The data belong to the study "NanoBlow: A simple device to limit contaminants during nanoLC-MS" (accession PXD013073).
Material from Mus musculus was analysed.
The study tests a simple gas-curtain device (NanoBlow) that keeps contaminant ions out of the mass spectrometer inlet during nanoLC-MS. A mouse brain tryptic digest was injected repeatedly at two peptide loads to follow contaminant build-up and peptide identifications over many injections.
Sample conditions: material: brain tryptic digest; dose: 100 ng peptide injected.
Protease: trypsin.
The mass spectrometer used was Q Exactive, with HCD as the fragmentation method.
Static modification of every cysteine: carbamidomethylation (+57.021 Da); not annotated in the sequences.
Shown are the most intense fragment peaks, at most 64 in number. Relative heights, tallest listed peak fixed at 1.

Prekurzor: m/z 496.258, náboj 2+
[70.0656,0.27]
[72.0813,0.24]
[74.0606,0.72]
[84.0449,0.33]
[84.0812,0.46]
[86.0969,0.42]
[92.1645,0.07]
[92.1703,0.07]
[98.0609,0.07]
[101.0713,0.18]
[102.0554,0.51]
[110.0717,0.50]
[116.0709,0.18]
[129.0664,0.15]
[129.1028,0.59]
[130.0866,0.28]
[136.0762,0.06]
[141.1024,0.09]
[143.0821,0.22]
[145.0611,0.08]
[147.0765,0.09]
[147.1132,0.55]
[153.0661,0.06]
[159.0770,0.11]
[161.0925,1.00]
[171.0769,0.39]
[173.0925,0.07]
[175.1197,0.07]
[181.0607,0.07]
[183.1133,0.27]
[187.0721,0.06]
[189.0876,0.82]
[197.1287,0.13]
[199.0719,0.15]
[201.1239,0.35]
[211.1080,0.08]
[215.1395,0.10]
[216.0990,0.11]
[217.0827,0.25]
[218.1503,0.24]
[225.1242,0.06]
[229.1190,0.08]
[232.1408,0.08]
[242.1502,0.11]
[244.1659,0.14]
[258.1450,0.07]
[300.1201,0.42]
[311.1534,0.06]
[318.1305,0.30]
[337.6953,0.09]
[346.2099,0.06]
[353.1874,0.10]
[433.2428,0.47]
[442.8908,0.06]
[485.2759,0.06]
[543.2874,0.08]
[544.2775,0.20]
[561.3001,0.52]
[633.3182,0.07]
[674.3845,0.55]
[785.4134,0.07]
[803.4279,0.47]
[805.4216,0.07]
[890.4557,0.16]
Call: TSEIQSQAK
Reliability: confident
Matched intensity: 73% | Backbone bonds with an ion: 8 of 8 | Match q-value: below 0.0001 | Protein match: Apolipoprotein A-II (Apoa2, P09813) | Taxon: Mus musculus | Stretches of unproven order: none
Marked peaks: y1 = 147.1132, y2 = 218.1503, y3 = 346.2099, y4 = 433.2428, y5 = 561.3001, y6 = 674.3845, y6++ = 337.6953, y7 = 803.4279, y8 = 890.4557, b2 = 189.0876, b3 = 318.1305, y1-H2O = 129.1028, y1-NH3 = 130.0866, y2-NH3 = 201.1239, y5-H2O = 543.2874, y5-NH3 = 544.2775, y7-H2O = 785.4134, b2-H2O = 171.0769, b3-H2O = 300.1201, a1 = 74.0606, a2 = 161.0925, internal-SE-H2O = 199.0719, internal-QS = 216.0990, internal-SE = 217.0827, internal-IQ = 242.1502, immonium E-H2O = 84.0449, immonium K-NH3 = 84.0812, immonium L/I = 86.0969, immonium Q = 101.0713, immonium E = 102.0554